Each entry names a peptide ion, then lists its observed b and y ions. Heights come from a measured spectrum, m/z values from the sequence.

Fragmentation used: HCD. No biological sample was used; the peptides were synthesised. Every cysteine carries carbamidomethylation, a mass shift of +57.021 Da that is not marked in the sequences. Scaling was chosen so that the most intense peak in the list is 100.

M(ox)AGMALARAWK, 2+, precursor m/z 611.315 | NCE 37
147.113(19) (y1)
219.080(100) (b2)
276.101(54) (b3)
333.192(11) (y2)
372.729(2) (y6^2)
404.229(8) (y3)
407.142(7) (b4)
408.248(6) (y7^2)
409.704(2) (b8^2)
445.223(1) (b9^2)
473.768(3) (y8^2)
478.179(4) (b5)
502.279(7) (y9^2)
537.797(6) (y10^2)
560.330(11) (y4)
631.367(41) (y5)
744.452(53) (y6)
815.489(78) (y7)
889.438(4) (b9)
946.529(31) (y8)
1003.551(76) (y9)
1074.588(22) (y10)

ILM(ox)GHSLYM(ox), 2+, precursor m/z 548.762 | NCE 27
166.053(100) (y1)
227.175(30) (b2)
329.117(52) (y2)
374.211(7) (b3)
384.707(2) (b7^2)
435.678(4) (y7^2)
442.201(2) (y3)
466.239(3) (b8^2)
492.220(32) (y8^2)
529.233(5) (y4)
568.291(6) (b5)
655.323(15) (b6)
666.292(5) (y5)
723.313(25) (y6)
768.407(34) (b7)
870.348(85) (y7)
931.471(56) (b8)
983.432(28) (y8)

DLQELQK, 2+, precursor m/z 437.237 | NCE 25
147.113(18) (y1)
229.118(36) (b2)
275.171(10) (y2)
323.182(10) (y5^2)
357.177(7) (b3)
379.724(8) (y6^2)
388.255(14) (y3)
486.219(8) (b4)
517.298(41) (y4)
599.304(3) (b5)
645.357(100) (y5)

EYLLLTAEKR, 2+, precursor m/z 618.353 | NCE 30
175.119(12) (y1)
293.113(75) (b2)
302.674(2) (y5^2)
303.214(22) (y2)
359.216(8) (y6^2)
406.197(52) (b3)
415.758(15) (y7^2)
432.257(6) (y3)
472.300(26) (y8^2)
503.294(21) (y4)
519.281(13) (b4)
553.832(8) (y9^2)
604.341(90) (y5)
632.365(2) (b5)
717.425(100) (y6)
830.509(66) (y7)
943.594(31) (y8)

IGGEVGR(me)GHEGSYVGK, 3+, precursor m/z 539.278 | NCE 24
171.113(6) (b2)
204.134(3) (y2)
228.134(1) (b3)
357.177(3) (b4)
439.236(5) (b9^2)
456.245(1) (b5)
503.757(4) (b10^2)
580.794(11) (y11^2)
610.320(2) (y6)
630.328(14) (y12^2)
657.315(3) (b13^2)
694.849(4) (y13^2)
706.849(4) (b14^2)
723.360(34) (y14^2)
735.360(4) (b15^2)
739.362(4) (y7)
751.871(100) (y15^2)

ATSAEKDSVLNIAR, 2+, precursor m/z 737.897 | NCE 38
173.092(18) (b2)
175.119(61) (y1)
246.156(11) (y2)
260.124(8) (b3)
331.161(5) (b4)
359.240(7) (y3)
460.204(2) (b5)
473.283(17) (y4)
508.298(11) (y9^2)
572.820(2) (y10^2)
586.367(34) (y5)
608.338(2) (y11^2)
651.854(5) (y12^2)
685.436(15) (y6)
702.378(2) (y13^2)
703.326(5) (b7)
772.468(77) (y7)
887.495(100) (y8)
1015.589(52) (y9)
1144.632(31) (y10)
1215.669(11) (y11)
1302.701(17) (y12)

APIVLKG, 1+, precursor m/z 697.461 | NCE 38
169.097(46) (b2)
204.134(29) (y2)
282.181(100) (b3)
317.218(24) (y3)
381.250(99) (b4)
416.287(16) (y4)
494.334(32) (b5)
622.429(5) (b6)